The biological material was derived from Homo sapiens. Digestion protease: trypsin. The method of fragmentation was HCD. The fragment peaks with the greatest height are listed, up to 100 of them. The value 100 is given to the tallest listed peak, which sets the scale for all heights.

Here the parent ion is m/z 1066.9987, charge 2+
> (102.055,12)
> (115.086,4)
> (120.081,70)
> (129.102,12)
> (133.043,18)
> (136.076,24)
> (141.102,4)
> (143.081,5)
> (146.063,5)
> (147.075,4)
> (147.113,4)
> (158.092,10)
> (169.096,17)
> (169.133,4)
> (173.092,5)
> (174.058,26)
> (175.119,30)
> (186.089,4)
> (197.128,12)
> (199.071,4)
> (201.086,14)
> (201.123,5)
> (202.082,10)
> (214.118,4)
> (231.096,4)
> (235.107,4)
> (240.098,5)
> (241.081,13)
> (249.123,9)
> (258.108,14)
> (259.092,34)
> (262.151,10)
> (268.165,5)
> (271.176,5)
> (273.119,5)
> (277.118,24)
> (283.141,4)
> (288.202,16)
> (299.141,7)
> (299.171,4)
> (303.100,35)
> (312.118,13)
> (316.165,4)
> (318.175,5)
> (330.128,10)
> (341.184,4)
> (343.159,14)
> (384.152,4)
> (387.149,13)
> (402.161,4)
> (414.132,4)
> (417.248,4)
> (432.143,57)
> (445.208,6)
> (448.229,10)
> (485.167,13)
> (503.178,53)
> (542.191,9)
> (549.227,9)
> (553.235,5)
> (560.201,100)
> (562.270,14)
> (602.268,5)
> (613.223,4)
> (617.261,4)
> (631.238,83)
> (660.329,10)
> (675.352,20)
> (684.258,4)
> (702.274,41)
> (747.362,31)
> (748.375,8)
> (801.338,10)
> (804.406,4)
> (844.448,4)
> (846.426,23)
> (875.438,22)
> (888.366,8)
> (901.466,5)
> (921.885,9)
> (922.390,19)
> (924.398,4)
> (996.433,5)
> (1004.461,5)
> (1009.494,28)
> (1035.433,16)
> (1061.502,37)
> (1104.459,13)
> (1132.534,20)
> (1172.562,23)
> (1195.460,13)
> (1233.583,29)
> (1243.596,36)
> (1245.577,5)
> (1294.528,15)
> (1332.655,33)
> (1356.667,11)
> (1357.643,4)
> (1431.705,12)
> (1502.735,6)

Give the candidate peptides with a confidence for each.
(ac)-MEEAGAAVVTAGEAELNWSR (very strong)

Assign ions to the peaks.
imm. E at 102.055, internal-AA-CO at 115.086, internal-AA at 143.081, a1 at 146.063, y1-NH3 at 158.092, internal-TA at 173.092, b1 at 174.058, y1 at 175.119, internal-EA at 201.086, internal-VT at 201.123, internal-EE-CO at 231.096, internal-EAG-H2O at 240.098, internal-EE-H2O at 241.081, internal-EAG at 258.108, internal-EE at 259.092, y2 at 262.151, internal-GAAV at 299.171, b2 at 303.100, internal-EEA-H2O at 312.118, internal-EEA at 330.128, internal-EEAG at 387.149, b3-H2O at 414.132, b3 at 432.143, y3 at 448.229, b4-H2O at 485.167, b4 at 503.178, b5-H2O at 542.191, b5 at 560.201, y4 at 562.270, b6-H2O at 613.223, b6 at 631.238, y5 at 675.352, b7-H2O at 684.258, b7 at 702.274, b8 at 801.338, y6 at 804.406, y7 at 875.438, y9 at 1061.502, y10 at 1132.534, y11 at 1233.583, y12 at 1332.655, y13 at 1431.705, y14 at 1502.735